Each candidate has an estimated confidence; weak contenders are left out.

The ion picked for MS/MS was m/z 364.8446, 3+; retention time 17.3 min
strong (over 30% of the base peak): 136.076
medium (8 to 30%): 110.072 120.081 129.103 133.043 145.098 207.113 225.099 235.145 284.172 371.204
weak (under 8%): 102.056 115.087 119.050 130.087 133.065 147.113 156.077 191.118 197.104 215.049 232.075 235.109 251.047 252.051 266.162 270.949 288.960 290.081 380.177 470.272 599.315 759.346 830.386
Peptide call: VYAC[Carbamidomethyl]EVSHK
Match confidence: 0.99
Cleavages seen: 7 of 8
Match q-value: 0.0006
Labelled peaks:
102.06	imm. E
110.07	imm. H
129.10	y1-18
130.09	y1-17
133.04	imm. C(cam)
136.08	imm. Y
147.11	y1
197.10	internal-SH-28
207.11	internal-YA-28
225.10	internal-SH
232.08	internal-AC[Carbamidomethyl]
235.11	internal-YA
235.15	a2
266.16	y2-18
284.17	y2
290.08	internal-C[Carbamidomethyl]E
371.20	y3
380.18	y6^2
470.27	y4
599.32	y5
759.35	y6
830.39	y7

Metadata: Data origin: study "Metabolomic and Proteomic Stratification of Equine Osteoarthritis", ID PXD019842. The sample was prepared from Equus caballus. Conditions of this sample: material: synovial fluid; extract: native (no depletion). Proteins were subjected to digestion with trypsin. Data acquired on Q Exactive.